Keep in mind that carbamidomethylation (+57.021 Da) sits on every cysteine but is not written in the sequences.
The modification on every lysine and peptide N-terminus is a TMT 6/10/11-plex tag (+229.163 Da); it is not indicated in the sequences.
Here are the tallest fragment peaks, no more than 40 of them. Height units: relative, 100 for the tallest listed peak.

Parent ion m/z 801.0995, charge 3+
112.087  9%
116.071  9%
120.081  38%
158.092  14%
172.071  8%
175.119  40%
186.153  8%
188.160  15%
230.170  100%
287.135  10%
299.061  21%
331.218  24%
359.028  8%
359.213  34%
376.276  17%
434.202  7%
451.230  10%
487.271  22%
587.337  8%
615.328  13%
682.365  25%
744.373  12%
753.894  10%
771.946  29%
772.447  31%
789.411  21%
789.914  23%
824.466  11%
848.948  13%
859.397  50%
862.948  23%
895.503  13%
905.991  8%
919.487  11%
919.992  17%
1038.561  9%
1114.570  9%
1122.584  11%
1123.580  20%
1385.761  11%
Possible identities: unidentified

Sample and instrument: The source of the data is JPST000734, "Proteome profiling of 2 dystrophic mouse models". Sampled organism(s): Mus musculus. Recorded for this sample: strain: C57BL/6 background; material: tibialis anterior muscle; health: mixed: healthy and Duchenne muscular dystrophy models; multiplexed genotypes: wild type, mdx, mdx52 (3 mice each); fraction: IEF fraction 59. The sample was digested using trypsin. Instrument = Q Exactive; fragmentation = HCD.